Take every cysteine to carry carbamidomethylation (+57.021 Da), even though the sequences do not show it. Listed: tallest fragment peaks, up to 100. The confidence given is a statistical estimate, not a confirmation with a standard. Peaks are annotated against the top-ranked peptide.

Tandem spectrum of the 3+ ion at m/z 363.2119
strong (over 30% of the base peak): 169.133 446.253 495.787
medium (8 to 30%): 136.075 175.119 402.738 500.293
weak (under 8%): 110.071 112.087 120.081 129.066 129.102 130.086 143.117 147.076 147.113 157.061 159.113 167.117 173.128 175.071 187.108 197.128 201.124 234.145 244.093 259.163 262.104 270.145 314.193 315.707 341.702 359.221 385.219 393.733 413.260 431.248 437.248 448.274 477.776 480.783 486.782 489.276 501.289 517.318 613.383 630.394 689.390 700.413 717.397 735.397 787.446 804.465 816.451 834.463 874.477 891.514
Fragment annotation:
175.119: y1 +R
517.318: y4 +SVR
259.163: y4^2+
315.707: y5^2+ +L
359.221: y6^2+ +S
804.465: y7 +S
402.738: y7^2+
446.253: y8^2+ +S
495.787: y9^2+ +V
197.128: b2 +PV
314.193: y2-NH3
413.260: y3-NH3
500.293: y4-NH3
613.383: y5-NH3
700.413: y6-NH3
787.446: y7-NH3
393.733: y7-H2O^2+
874.477: y8-NH3
437.248: y8-H2O^2+
486.782: y9-H2O^2+
169.133: a2
147.076: internal SS-CO
157.061: internal SS-H2O
159.113: internal VS-CO
173.128: internal SL-CO
175.071: internal SS
187.108: internal VS
201.124: internal SL
244.093: internal SSS-H2O
262.104: internal SSS
112.087: imm. R-NH3
Rank 1: PVSSSLSVRR, probability 99%
Mass error: -0.6 ppm
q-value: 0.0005
Termini: one end was not made by the enzyme

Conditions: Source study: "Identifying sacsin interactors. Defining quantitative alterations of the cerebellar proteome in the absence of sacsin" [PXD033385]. The study's record names Homo sapiens and Mus musculus. Mouse cerebellum lysed in 8 M urea, in-solution trypsin digestion, label-free nLC-ESI-MS/MS on Orbitrap Exploris 480; sacsin immunoprecipitation eluates from differentiated SH-SY5Y cells analysed on Q Exactive HF. Sample conditions: strain: C57BL/6; material: cerebellum; genotype: wild type; extract: whole tissue lysate (8 M urea); method: Orbitrap Exploris 480. The proteins were cleaved with trypsin. Peptide fragmentation: HCD.